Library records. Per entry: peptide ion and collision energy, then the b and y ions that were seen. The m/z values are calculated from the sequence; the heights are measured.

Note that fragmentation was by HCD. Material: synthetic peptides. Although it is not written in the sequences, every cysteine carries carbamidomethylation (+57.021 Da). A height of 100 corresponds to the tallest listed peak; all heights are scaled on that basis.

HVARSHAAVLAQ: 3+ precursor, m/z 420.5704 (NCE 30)
147.076 25 y1
218.114 7 y2
237.135 6 b2
331.198 1 y3
344.686 6 b6^2
380.204 25 b7^2
415.723 100 b8^2
464.273 1 b4
465.257 74 b9^2
521.799 15 b10^2
551.305 1 b5
557.317 3 b11^2
688.364 1 b6
759.401 1 b7
830.438 3 b8
929.506 3 b9

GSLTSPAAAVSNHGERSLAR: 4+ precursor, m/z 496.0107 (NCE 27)
145.061 5 b2
175.119 2 y1
258.145 2 b3
359.193 3 b4
376.195 2 y10^3
409.218 3 y11^3
432.897 3 y12^3
456.576 4 y13^3
463.252 3 y8^2
512.606 100 y15^3
520.273 4 y9^2
541.617 26 y16^3
563.789 24 y10^2
575.299 8 y17^3
579.296 7 b18^3
612.994 3 y18^3
613.323 19 y11^2
614.314 4 b7
642.005 2 y19^3
648.842 28 y12^2
684.361 37 y13^2
685.352 6 b8
719.879 24 y14^2
768.406 24 y15^2
811.922 6 y16^2

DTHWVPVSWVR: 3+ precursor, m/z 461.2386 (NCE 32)
175.119 17 y1
217.082 2 b2
274.153 2 y4^2
274.187 11 y2
354.141 19 b3
368.674 10 b6^2
372.214 6 y6^2
460.267 15 y3
461.725 2 b8^2
540.220 27 b4
547.299 100 y4
639.289 50 b5
646.367 19 y5
736.341 3 b6
743.420 15 y6
835.410 1 b7

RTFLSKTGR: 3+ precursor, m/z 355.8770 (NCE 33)
167.098 1 y3^2
175.119 33 y1
203.116 1 b3^2
231.145 2 y4^2
232.140 21 y2
258.156 24 b2
274.661 2 y5^2
331.203 1 y6^2
333.188 100 y3
405.224 95 b3
461.283 32 y4
518.309 26 b4
548.315 55 y5
605.341 11 b5
661.399 4 y6
733.436 2 b6
808.468 1 y7
909.515 1 y8

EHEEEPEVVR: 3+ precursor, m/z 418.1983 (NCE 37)
175.119 80 y1
187.132 2 y3^2
267.109 88 b2
274.187 51 y2
300.179 16 y5^2
373.256 100 y3
396.151 55 b3
502.298 71 y4
525.194 28 b4
599.351 35 y5
654.237 17 b5

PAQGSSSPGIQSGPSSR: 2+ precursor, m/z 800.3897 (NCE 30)
169.097 20 b2
175.119 5 y1
262.151 3 y2
297.156 43 b3
354.177 10 b4
441.209 10 b5
446.236 7 y4
493.257 11 y10^2
503.257 13 y5
528.241 4 b6
590.289 21 y6
615.273 11 b7
716.345 11 y15^2
718.348 25 y7
751.863 2 y16^2
769.348 4 b9
831.432 3 y8
882.432 4 b10
888.453 8 y9
985.506 100 y10
1072.538 26 y11
1159.570 23 y12
1246.602 12 y13
1303.624 40 y14
1431.682 8 y15
1502.719 5 y16

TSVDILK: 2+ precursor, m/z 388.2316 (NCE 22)
147.113 10 y1
189.087 43 b2
260.197 8 y2
288.155 1 b3
294.192 3 y5^2
337.708 4 y6^2
373.281 8 y3
403.182 3 b4
488.308 28 y4
516.266 2 b5
587.376 100 y5
629.350 1 b6
674.408 64 y6

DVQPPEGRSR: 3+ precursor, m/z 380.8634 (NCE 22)
175.119 1 y1
215.103 12 b2
238.140 2 y4^2
302.662 3 y5^2
343.161 5 b3
351.188 12 y6^2
399.714 100 y7^2
463.744 43 y8^2

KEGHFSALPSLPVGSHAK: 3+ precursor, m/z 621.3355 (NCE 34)
147.113 26 y1
218.150 7 y2
258.145 7 b2
300.150 5 b5^2
343.666 4 b6^2
348.195 31 y7^2
355.209 7 y3
379.185 9 b7^2
404.737 4 y8^2
435.727 15 b8^2
442.241 4 y4
452.225 8 b4
484.253 6 b9^2
496.780 6 y10^2
499.262 24 y5
527.769 7 b10^2
598.331 18 y6
695.383 100 y7
754.399 4 b15^2
757.363 14 b7
808.468 7 y8
870.447 40 b8
895.500 13 y9
992.552 18 y10
1054.532 11 b10
1167.616 8 b11

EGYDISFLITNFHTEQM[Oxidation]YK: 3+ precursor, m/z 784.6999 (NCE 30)
147.113 10 y1
187.071 20 b2
310.176 13 y2
350.135 7 b3
457.212 7 y3
465.162 35 b4
476.713 9 y7^2
550.247 16 y8^2
585.270 11 y4
607.269 8 y9^2
657.793 41 y10^2
714.335 50 y11^2
770.877 42 y12^2
815.360 22 y6
844.411 36 y13^2
887.927 100 y14^2
952.419 20 y7
1001.983 16 y16^2
1099.488 12 y8
1213.531 15 y9
1314.578 28 y10
1427.662 9 y11

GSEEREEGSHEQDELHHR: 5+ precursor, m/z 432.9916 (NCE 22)
145.061 86 b2
175.119 38 y1
225.122 26 y3^2
281.664 58 y4^2
312.178 36 y2
346.185 16 y5^2
400.855 14 y9^3
448.873 100 y11^3
491.887 56 y12^3
532.249 18 y8^2

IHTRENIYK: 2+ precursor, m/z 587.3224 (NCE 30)
147.113 57 y1
251.150 40 b2
310.176 68 y2
376.196 33 b6^2
432.738 81 b7^2
514.270 38 b8^2
530.780 80 y8^2
637.342 5 b5
751.385 32 b6
864.469 100 b7
923.495 65 y7
1027.532 64 b8

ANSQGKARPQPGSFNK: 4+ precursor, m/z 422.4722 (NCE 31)
131.081 10 y2^2
147.113 60 y1
186.087 23 b2
261.156 24 y2
472.257 16 y13^3
476.244 13 b14^3
495.256 15 y4
501.267 94 y14^3
539.281 81 y15^3
551.294 43 y10^2
552.278 27 y5
643.852 100 y12^2
649.330 34 y6
707.881 13 y13^2

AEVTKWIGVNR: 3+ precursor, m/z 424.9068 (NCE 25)
175.119 3 y1
194.619 1 y3^2
201.087 49 b2
223.130 1 y4^2
279.672 1 y5^2
289.162 8 y2
300.155 3 b3
358.192 1 b6^2
372.711 1 y6^2
388.230 7 y3
401.203 2 b4
436.759 30 y7^2
445.252 74 y4
487.283 40 y8^2
492.779 1 b9^2
529.298 5 b5
536.817 100 y9^2
558.336 34 y5
601.338 24 y10^2
715.377 12 b6
744.415 52 y6
828.461 1 b7
872.510 9 y7
885.483 1 b8
973.558 2 y8